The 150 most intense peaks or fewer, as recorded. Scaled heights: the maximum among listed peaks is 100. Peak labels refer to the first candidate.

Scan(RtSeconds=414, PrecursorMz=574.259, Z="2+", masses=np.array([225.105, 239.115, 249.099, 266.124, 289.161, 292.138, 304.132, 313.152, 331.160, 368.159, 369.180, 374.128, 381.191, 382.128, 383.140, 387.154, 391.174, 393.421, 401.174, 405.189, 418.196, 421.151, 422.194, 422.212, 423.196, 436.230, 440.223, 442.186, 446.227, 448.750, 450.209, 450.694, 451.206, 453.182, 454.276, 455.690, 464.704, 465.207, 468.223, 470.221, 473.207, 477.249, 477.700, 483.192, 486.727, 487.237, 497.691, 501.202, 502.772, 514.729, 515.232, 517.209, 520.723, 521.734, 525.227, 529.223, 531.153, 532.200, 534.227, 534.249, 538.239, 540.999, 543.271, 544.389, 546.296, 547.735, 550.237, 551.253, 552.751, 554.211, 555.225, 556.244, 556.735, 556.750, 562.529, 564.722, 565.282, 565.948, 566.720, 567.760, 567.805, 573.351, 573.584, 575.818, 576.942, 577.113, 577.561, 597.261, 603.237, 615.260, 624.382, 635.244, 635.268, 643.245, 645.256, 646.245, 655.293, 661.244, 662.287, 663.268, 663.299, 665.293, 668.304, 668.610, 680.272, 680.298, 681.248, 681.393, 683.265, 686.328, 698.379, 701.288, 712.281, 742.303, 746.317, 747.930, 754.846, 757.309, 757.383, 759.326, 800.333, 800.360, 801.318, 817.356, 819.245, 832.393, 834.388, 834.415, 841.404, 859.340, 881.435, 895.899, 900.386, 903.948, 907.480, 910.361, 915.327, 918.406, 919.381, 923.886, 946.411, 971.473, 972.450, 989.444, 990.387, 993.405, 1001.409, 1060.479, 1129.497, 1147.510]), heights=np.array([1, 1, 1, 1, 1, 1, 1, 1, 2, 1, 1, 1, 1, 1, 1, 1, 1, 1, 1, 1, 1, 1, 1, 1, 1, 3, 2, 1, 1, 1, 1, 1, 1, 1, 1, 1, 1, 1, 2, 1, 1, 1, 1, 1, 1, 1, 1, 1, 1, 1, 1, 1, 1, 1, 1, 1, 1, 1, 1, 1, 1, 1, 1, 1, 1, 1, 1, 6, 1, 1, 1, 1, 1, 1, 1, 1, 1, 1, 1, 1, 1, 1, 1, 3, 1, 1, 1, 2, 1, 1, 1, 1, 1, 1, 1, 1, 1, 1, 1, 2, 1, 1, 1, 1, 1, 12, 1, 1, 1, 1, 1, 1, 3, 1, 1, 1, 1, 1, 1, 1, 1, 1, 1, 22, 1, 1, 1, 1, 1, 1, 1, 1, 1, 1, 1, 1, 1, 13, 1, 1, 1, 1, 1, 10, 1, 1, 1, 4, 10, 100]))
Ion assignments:
289.161: y_2 +NR
436.230: y_3 +F
551.253: y_4 +D
680.298: y_5 +E
817.356: y_6 +H
918.406: y_7 +T
989.444: y_8 +A
1060.479: y_9 +A
331.160: b_4
468.223: b_5 +H
597.261: b_6 +E
712.281: b_7 +D
534.227: y_4-NH3
662.287: y_5-H2O
663.268: y_5-NH3
800.333: y_6-NH3
900.386: y_7-H2O
521.734: y_9-H2O^2
313.152: b_4-H2O
450.209: b_5-H2O
440.223: a_5
1147.510: precursor
239.115: int TH
Proposed peptides:
  SAATHEDFNR (99%)
Bonds covered: 8 of 9 | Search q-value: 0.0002 | Taxon: Akkermansia muciniphila | Observed mass: 1146.503 Da

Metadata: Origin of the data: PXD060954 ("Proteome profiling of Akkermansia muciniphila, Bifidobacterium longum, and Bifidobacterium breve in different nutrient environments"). Material from Akkermansia muciniphila ATCC BAA-835 was analysed. Sample details: strain: ATCC BAA-835; treatment: monoculture; medium: BHI base medium; material: cell pellet; time: 24 h. The peptides come from proteins digested with trypsin. The measurements were made on timsTOF Pro.